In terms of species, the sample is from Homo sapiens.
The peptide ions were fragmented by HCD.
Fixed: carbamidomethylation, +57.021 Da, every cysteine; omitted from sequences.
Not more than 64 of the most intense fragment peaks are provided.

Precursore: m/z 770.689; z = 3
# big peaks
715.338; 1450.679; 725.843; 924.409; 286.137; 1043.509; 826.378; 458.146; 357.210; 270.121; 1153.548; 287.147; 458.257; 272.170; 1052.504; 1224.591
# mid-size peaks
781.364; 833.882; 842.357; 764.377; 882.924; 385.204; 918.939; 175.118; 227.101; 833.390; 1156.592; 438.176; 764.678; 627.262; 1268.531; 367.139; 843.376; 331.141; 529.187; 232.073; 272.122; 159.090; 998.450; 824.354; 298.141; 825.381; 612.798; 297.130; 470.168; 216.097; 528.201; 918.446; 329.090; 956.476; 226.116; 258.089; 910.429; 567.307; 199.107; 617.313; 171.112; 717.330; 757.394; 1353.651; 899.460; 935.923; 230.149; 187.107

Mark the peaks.
y1 +R 175.118; y4 +QWQ 617.313; y5 +F 764.377; y6 +C 924.409; y7 +K 1052.504; y8 +T 1153.548; y9 +A 1224.591; y9^2+ 612.798; y11 +PE 1450.679; y11^2+ 725.843; y13^2+ +SQ 833.390; y14^2+ +V 882.924; y15^2+ +A 918.446; y16^2+ +C 998.450; y11-NH3^2+ 717.330; y12-NH3^2+ 781.364; b2-H2O 297.130; b3-NH3 458.146; b4-H2O 528.201; b4-NH3 529.187; b5-H2O 627.262; b7-H2O 842.357; a2 287.147; prec-H2O^3+ 764.678; internal-AV 171.112; internal-VS 187.107; internal-PE-CO 199.107; internal-SQ 216.097; internal-QP 226.116; internal-PE 227.101; internal-TK 230.149; internal-CA 232.073; internal-PEA 298.141; internal-CAV 331.141; imm W 159.090

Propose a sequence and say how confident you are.
QWCAVSQPEATKCFQWQR - 0.99

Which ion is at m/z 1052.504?
It is y7 at m/z 1052.504: the last 7 residues (KCFQWQR), charge 1+.